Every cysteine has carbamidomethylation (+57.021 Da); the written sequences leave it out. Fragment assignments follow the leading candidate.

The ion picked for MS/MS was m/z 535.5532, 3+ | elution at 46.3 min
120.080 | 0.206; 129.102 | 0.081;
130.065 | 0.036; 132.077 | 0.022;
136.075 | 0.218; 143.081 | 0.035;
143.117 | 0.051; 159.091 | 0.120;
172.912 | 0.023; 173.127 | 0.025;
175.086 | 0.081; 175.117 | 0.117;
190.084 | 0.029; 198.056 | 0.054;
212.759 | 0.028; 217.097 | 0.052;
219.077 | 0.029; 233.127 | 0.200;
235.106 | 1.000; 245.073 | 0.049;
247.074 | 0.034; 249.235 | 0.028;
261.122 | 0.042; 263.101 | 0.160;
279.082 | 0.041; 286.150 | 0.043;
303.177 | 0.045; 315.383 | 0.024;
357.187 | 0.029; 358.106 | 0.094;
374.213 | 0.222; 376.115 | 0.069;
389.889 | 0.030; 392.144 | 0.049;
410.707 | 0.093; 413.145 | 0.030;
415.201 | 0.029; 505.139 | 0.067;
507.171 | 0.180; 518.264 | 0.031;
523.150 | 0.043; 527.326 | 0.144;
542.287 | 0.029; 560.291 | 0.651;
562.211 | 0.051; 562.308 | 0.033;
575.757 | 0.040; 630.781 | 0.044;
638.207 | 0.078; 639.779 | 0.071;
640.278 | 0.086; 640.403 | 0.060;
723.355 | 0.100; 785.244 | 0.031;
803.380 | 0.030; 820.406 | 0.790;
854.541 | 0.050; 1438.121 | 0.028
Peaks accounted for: 175.117 -> y1+ +R | 303.177 -> y2+ +Q | 374.213 -> y3+ +A | 560.291 -> y4+ +W | 723.355 -> y5+ +Y | 820.406 -> y6+ +P | 410.707 -> y6++ | 263.101 -> b2+ +DF | 392.144 -> b3+ +E | 507.171 -> b4+ +D | 638.207 -> b5+ +M | 785.244 -> b6+ +M(+15.99) | 286.150 -> y2-NH3+ | 357.187 -> y3-NH3+ | 803.380 -> y6-NH3+ | 235.106 -> a2+ | 219.077 -> int(DM-CO) | 233.127 -> int(PY-CO) | 247.074 -> int(DM) | 261.122 -> int(PY) | 279.082 -> int(MM(+15.99)) | 358.106 -> int(EDM-H2O) | 376.115 -> int(EDM) | 523.150 -> int(EDMM(+15.99)) | 120.080 -> immonium F | 136.075 -> immonium Y | 159.091 -> immonium W
Ranked matches:
#1 DFEDMM(+15.99)PYWAQR - fairly high
Mods: oxidation on M6 | Molecular formula: C71H97N17O22S2 | Calculated mass: 1603.6436 Da | Mass error: -3.6 ppm | Source protein: Stress-induced protein 1 (sip-1, Q20363) | Protein's organism: Caenorhabditis elegans | Measured neutral mass: 1603.638 Da

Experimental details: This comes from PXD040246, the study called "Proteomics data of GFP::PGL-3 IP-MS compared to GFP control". Sample: Caenorhabditis elegans. The digestion used trypsin. The measurements used Orbitrap Exploris 480 as the mass spectrometer and HCD for fragmentation.